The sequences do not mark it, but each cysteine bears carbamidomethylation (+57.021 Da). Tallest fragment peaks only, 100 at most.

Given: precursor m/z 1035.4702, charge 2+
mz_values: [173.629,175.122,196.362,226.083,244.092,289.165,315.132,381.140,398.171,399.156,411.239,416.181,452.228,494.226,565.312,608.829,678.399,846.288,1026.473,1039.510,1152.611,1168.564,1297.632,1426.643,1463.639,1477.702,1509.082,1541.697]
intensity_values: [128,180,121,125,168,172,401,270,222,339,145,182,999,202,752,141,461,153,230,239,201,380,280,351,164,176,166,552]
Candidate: QDATLDEEEDM(+15.99)VIIYNR
Chance of being right: 0.99
Next best: none in contention
Formula: C86H136N22O35S; Error: -0.0 ppm; From protein: Heparan sulfate 2-O-sulfotransferase 1 (HS2ST1, Q7LGA3)
Fragment annotation: y3 = 452.228 | y4 = 565.312 | y12 = 1541.697 | y5 = 678.399 | b3 = 315.132 | y9 = 1168.564 | y11 = 1426.643 | b4-NH3 = 399.156 | y10 = 1297.632 | y8 = 1039.510 | parent-H2O++ = 1026.473 | b4-H2O = 398.171 | b4 = 416.181 | y1 = 175.122 | y2 = 289.165 | b2 = 244.092 | b2-H2O = 226.083

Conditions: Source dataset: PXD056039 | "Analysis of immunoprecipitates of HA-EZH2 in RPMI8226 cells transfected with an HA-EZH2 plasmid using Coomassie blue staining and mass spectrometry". The sample is from Homo sapiens. Recorded for this sample: strain: RPMI8226; material: myeloma cell line immunoprecipitate; genotype: transfected with HA-EZH2 plasmid; treatment: anti-HA immunoprecipitation (bait HA-EZH2); extract: anti-HA immunoprecipitate, SDS-PAGE gel band, trypsin digest. The digestion used trypsin. Mass spectrometer LTQ Orbitrap, fragmentation HCD.